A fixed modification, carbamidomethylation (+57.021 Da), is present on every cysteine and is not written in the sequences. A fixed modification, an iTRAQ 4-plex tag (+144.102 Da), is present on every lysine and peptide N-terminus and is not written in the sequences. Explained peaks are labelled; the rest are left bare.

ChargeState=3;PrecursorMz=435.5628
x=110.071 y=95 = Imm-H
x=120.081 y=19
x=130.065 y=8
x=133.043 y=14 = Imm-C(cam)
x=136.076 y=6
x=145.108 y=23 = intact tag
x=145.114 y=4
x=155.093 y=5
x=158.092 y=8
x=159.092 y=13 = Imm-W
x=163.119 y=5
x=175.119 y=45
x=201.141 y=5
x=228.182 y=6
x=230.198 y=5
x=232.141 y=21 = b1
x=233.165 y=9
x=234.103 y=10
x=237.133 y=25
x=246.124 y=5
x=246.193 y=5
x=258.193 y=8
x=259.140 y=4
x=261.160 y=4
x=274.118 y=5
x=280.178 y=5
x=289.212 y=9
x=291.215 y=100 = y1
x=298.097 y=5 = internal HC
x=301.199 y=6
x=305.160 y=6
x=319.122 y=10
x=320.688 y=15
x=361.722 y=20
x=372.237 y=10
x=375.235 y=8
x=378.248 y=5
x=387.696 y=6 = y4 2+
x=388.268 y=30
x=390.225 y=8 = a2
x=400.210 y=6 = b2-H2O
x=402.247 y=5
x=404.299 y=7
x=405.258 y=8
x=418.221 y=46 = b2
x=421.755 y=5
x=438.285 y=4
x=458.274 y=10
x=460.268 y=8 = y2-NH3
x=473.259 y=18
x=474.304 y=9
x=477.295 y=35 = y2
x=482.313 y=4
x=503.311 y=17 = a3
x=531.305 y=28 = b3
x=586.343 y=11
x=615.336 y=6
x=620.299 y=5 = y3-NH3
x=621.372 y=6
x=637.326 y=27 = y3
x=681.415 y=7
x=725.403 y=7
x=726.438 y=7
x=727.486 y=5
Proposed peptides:
1. SWIHCWK, probability 99%
Chemical formula: C56[13C]6H89N15[15N]2O12S
Monoisotopic mass: 1303.6739 Da
Precursor mass error: -5.6 ppm
Intensity explained: 51%
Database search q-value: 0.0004
From protein: Mitochondrial carrier homolog 1 (Mtch1, Q791T5)
Observed mass: 1303.667 Da

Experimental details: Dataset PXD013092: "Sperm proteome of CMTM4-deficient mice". This one is from Mus musculus. Sample details: material: sperm; itraq mix: Cmtm4 knockout and wild type. Digestion: trypsin. Instrument of acquisition: Q Exactive.